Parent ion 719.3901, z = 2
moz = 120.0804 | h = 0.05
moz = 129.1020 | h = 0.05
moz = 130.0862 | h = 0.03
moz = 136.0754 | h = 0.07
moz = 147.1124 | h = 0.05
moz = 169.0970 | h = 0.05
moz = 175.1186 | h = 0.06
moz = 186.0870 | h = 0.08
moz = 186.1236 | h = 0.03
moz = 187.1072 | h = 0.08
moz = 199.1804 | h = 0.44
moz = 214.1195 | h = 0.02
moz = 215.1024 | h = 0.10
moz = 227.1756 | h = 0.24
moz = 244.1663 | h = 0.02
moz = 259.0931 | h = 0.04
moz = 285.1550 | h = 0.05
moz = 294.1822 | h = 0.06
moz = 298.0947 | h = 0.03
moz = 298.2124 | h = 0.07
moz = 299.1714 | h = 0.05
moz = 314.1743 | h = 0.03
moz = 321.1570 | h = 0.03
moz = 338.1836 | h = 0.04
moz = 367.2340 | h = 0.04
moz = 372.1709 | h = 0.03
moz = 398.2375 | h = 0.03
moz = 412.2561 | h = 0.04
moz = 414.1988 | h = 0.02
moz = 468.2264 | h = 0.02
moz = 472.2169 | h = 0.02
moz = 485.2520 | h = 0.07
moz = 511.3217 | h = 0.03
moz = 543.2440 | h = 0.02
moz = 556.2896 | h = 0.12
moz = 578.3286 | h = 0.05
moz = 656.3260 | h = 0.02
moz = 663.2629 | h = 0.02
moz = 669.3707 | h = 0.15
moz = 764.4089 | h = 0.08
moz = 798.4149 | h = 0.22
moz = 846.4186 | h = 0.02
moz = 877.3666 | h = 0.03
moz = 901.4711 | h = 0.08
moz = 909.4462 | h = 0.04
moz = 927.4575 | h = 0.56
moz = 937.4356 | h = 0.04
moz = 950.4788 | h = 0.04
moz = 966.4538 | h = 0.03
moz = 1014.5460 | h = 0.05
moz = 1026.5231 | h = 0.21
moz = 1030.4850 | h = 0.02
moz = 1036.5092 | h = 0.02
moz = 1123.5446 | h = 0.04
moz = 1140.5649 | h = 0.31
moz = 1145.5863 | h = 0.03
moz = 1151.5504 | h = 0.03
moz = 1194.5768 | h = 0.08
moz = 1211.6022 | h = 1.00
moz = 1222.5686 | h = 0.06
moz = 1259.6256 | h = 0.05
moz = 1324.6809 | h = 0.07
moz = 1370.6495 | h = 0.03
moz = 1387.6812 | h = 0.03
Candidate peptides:
1. IIANVEEIAFYR, secure
Mods: none
Molecular formula: C67H104N16O19
Bonds covered: 11 of 11
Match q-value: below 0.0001
Source protein: ATP-binding cassette sub-family D member 2 (Abcd2, Q61285)
Species: Mus musculus
Residues the ladder does not order: none
Annotation: imm F = 120.0804, imm Y = 136.0754, y1 = 175.1186, internal AN = 186.0870, internal NV-CO = 186.1236, a2 = 199.1804, internal NV = 214.1195, b2 = 227.1756, internal EE = 259.0931, internal ANV = 285.1550, b3 = 298.2124, internal IAN = 299.1714, y2-NH3 = 321.1570, y2 = 338.1836, internal IANV = 398.2375, b4 = 412.2561, internal ANVE = 414.1988, y3-NH3 = 468.2264, y3 = 485.2520, b5 = 511.3217, y4 = 556.2896, y5 = 669.3707, y6 = 798.4149, y7-H2O = 909.4462, y7 = 927.4575, y8 = 1026.5231, y9-NH3 = 1123.5446, y9 = 1140.5649, y10-NH3 = 1194.5768, y10 = 1211.6022, y11 = 1324.6809

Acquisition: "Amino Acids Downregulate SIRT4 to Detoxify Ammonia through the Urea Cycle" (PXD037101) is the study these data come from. Biological source: Mus musculus. Sample details: material: liver; extract: carbamyl-lysine peptide immunoenrichment. The proteins had been digested by trypsin. Instrument = Orbitrap Fusion Lumos; fragmentation = HCD.